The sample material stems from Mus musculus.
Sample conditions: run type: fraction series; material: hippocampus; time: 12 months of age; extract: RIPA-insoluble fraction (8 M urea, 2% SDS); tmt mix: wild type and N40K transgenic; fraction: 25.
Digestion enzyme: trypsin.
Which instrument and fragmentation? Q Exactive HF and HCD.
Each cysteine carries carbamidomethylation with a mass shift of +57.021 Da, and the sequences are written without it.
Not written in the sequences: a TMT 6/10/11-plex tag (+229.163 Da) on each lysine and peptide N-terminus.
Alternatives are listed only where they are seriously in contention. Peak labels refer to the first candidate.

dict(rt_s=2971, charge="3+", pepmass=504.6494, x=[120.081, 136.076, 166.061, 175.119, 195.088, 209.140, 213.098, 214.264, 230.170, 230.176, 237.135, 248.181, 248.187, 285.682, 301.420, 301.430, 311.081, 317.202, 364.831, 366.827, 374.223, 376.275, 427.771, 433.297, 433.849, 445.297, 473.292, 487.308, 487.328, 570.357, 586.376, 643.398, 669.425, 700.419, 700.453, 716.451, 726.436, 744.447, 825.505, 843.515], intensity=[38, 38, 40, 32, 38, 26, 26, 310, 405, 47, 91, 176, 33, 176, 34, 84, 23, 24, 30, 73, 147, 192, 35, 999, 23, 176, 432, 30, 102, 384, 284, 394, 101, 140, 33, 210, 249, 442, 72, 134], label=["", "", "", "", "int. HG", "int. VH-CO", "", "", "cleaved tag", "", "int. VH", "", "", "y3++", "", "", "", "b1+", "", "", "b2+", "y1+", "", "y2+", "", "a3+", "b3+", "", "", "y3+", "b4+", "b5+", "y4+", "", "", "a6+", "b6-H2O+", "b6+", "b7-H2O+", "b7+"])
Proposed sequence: SGVLGTVVHGK
Estimated probability: 0.99
Formula: C62[13C]8H120N16[15N]2O18
Theoretical neutral mass: 1510.9237 Da
Precursor mass error: +1.8 ppm
Explained intensity: 79%
Backbone bonds with an ion: 10 of 10
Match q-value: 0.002
Source protein: Mitochondrial carrier homolog 2 (Mtch2, Q791V5)
Organism: Mus musculus
Neutral mass: 1510.926 Da
Order not fixed by the main ion series: none